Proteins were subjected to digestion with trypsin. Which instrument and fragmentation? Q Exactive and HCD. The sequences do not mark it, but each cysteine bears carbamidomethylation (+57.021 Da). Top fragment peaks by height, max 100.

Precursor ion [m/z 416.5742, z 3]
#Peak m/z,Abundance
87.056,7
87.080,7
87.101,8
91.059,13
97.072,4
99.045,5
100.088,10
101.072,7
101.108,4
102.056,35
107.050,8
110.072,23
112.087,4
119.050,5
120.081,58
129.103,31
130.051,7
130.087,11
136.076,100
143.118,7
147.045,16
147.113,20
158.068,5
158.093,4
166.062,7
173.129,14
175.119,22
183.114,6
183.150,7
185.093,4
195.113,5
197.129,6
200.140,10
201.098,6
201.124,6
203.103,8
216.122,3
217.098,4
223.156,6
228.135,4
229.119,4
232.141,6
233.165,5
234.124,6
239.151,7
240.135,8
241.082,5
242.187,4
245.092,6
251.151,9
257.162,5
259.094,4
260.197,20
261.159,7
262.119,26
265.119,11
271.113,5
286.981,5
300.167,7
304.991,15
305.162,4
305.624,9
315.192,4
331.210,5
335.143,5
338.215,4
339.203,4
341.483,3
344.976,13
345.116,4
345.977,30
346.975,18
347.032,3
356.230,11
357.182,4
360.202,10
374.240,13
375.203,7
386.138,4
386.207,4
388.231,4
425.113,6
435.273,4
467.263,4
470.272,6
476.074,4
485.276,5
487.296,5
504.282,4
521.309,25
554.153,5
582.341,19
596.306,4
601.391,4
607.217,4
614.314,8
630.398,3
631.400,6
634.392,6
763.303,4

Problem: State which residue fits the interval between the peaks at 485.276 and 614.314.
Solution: The distance between the peaks is 129.038, which fits the residue mass of glutamate (E), 129.043.

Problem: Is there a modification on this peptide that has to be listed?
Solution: None.

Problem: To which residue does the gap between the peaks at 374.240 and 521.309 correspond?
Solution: Gap: 147.069 | Match: phenylalanine (F) | Residue mass: 147.068

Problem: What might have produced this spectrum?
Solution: KQVEEIFNLK (near certain)

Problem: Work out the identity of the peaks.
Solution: 120.081 is F immonium; 102.056 is E immonium; 129.103 is y(1)-H2O; 521.309 is y(4); 147.113 is y(1); 260.197 is y(2); 374.240 is y(3); 130.087 is y(1)-NH3; 356.230 is b(3); 240.135 is b(2)-NH3; 614.314 is b(5); 101.072 is Q immonium; 375.203 is internal IFN; 261.159 is y(4)++; 87.056 is N immonium; 239.151 is b(2)-H2O; 634.392 is y(5); 257.162 is b(2); 485.276 is b(4); 242.187 is y(2)-H2O; 101.108 is a(1); 339.203 is b(3)-NH3; 596.306 is b(5)-H2O; 338.215 is b(3)-H2O; 467.263 is b(4)-H2O; 504.282 is y(4)-NH3